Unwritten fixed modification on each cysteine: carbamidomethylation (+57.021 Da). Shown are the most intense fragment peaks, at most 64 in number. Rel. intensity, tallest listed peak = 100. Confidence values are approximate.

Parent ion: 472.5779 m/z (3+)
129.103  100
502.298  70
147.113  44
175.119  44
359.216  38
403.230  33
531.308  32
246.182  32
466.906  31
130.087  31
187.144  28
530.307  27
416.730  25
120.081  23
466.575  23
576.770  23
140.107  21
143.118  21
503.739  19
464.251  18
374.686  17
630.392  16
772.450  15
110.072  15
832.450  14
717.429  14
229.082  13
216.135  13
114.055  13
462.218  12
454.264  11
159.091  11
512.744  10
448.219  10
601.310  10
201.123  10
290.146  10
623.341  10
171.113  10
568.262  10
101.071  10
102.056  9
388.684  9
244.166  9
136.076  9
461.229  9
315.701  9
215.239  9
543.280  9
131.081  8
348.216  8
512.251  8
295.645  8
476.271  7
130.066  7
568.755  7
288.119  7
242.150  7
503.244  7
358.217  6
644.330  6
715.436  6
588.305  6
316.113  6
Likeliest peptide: QGHRQWFTEVK, near certain, 99%
PTMs: none | Chemical formula: C64H94N20O17 | Theoretical neutral mass: 1414.7106 Da | Precursor mass error: +0.9 ppm | Matched intensity: 38% | Observed mass: 1414.712 Da
Annotation: a1 at 101.071; E immonium at 102.056; H immonium at 110.072; F immonium at 120.081; y1-H2O at 129.103; y1-NH3 at 130.087; y1 at 147.113; W immonium at 159.091; y2 at 246.182; b5-NH3(2+) at 295.645; b6-NH3(2+) at 388.684; b4-NH3 at 462.218; precursor-H2O(3+) at 466.575; precursor-NH3(3+) at 466.906; y4 at 476.271; b8-H2O(2+) at 512.251; b8-NH3(2+) at 512.744; b9-H2O(2+) at 576.770; y5 at 623.341; y10(2+) at 644.330

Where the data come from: Digestion enzyme: trypsin. The measurements used Q Exactive HF-X as the mass spectrometer and HCD for fragmentation.